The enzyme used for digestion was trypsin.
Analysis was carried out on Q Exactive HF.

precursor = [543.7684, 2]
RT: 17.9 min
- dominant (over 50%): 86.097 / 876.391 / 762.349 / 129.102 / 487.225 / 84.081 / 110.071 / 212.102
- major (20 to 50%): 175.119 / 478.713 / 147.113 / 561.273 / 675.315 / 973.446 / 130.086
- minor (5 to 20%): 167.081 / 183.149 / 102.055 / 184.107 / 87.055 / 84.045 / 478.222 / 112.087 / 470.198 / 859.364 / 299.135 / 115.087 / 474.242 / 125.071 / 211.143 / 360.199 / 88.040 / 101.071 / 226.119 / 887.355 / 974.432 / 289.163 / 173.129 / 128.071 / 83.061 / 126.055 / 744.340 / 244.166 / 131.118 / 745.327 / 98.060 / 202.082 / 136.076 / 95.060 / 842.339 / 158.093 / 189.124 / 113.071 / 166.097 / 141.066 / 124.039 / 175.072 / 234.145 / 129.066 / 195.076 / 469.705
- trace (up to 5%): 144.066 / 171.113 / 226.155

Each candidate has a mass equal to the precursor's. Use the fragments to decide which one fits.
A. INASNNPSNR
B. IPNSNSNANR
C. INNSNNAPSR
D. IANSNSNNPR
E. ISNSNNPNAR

Option B: IPNSNSNANR.

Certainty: 0.99
Peak annotations: 86.097 = immonium L/I, 876.391 = y8, 762.349 = y7, 487.225 = y9^2, 212.102 = internal-PN, 175.119 = y1, 478.713 = y9-NH3^2, 561.273 = y5, 675.315 = y6, 973.446 = y9, 183.149 = a2, 184.107 = internal-PN-CO, 87.055 = immonium N, 478.222 = y9-H2O^2, 112.087 = immonium R-NH3, 859.364 = y8-NH3, 299.135 = internal-PNS, 474.242 = y4, 211.143 = b2, 360.199 = y3, 289.163 = y2, 744.340 = y7-H2O, 745.327 = y7-NH3, 202.082 = internal-NS, 158.093 = y1-NH3